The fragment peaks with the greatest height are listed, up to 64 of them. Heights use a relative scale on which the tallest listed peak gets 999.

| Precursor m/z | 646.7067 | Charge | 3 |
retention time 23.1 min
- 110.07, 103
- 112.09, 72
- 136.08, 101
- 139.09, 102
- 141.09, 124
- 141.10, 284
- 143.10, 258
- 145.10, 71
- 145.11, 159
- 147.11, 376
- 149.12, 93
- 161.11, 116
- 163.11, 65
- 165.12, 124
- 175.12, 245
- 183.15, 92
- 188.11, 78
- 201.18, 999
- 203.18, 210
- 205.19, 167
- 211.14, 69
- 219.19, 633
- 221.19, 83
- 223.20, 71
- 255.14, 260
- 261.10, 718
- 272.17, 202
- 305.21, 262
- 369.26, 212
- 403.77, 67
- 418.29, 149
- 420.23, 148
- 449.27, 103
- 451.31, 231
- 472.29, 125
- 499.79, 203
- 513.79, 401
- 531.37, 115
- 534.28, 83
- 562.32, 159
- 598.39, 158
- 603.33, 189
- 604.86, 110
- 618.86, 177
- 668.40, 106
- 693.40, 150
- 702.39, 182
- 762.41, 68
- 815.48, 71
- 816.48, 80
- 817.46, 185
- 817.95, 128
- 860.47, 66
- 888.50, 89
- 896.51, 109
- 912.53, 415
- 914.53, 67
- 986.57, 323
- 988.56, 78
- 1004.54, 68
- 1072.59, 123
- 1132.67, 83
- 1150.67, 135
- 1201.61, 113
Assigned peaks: y1 +R (175.12), y2 +P (272.17), y4 +TV (472.29), y5 +M (603.33), y6 +V (702.39), y7 +I (815.48), y8 +P (912.53), y10 +C(cam)E (1201.61), b1^2 +(itraq8)-K(itraq8) (369.26), b2^2 +C(cam) (449.27), b3^2 +E (513.79), b4^2 +P (562.32), b5^2 +I (618.86), b6^2 +V (668.40), y2-NH3 (255.14), immonium R-NH3 (112.09), tag ion (305.21)
Proposed sequence: (itraq8)-K(itraq8)C(cam)EPIVMTVPR (0.99)
PTMs: an iTRAQ 8-plex tag on the N-terminus, an iTRAQ 8-plex tag on K1 and carbamidomethylation on C2
Chemical formula: C71[13C]14H148N22[15N]2O22S2
Mass error: -3.6 ppm
Backbone bonds with an ion: 9 of 10
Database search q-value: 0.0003
Observed mass: 1937.098 Da
Order not fixed by the main ion series: T8-V9

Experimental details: Digest: trypsin. The instrument was Q Exactive.